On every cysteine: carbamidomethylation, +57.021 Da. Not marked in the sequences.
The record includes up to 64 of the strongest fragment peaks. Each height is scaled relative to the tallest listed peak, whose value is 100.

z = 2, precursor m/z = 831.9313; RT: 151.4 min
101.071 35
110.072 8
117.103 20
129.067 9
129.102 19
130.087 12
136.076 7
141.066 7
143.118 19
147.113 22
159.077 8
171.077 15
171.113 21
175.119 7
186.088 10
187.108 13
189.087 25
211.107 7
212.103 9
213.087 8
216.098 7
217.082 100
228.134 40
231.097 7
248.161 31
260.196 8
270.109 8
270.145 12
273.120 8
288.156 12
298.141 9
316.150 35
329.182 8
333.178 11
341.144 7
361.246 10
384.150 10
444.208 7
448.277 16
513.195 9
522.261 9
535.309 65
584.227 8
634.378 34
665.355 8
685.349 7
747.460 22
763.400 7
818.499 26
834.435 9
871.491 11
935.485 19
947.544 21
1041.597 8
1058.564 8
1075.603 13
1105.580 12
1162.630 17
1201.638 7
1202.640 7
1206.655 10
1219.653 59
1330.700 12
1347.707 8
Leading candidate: TDVQGSQEALVSSLTK (confident, 99%)
Modified residues: none
Calculated monoisotopic mass: 1661.8472 Da
Precursor error: +0.5 ppm
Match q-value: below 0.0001
Species: Bordetella bronchiseptica
Measured neutral mass: 1661.848 Da
Order taken from the database: T1-D2
Peak assignments: 101.07 -> immonium Q | 129.10 -> y1-H2O | 130.09 -> y1-NH3 | 147.11 -> y1 | 186.09 -> internal QG | 187.11 -> internal VS | 189.09 -> a2 | 216.10 -> internal SQ | 217.08 -> b2 | 248.16 -> y2 | 273.12 -> internal QGS | 288.16 -> a3 | 298.14 -> b3-H2O | 316.15 -> b3 | 361.25 -> y3 | 444.21 -> b4 | 448.28 -> y4 | 535.31 -> y5 | 634.38 -> y6 | 665.36 -> y13-H2O²⁺ | 747.46 -> y7 | 818.50 -> y8 | 947.54 -> y9 | 1058.56 -> y10-NH3 | 1075.60 -> y10 | 1162.63 -> y11 | 1201.64 -> y12-H2O | 1202.64 -> y12-H2O+i | 1219.65 -> y12 | 1347.71 -> y13
Probably co-isolated: VAGTETGITALQM[Oxidation]DIK, 2+, precursor 832.43. Ions: 171.11 -> b2 | 228.13 -> b3 | 260.20 -> y2 | 329.18 -> b4 | 522.26 -> y4 | 763.40 -> y6 | 834.44 -> y7 | 935.49 -> y8

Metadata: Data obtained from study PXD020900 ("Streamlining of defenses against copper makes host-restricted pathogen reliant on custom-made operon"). Sample species: Bordetella bronchiseptica. The study examines how Bordetella species cope with copper excess. Bacteria grown in Stainer-Scholte medium with or without 2 mM CuSO4 were analysed by shotgun proteomics of soluble and insoluble fractions to find copper-induced proteins. Conditions of this sample: material: cells; medium: Stainer-Scholte medium. The protease here was trypsin. Spectra from Q Exactive.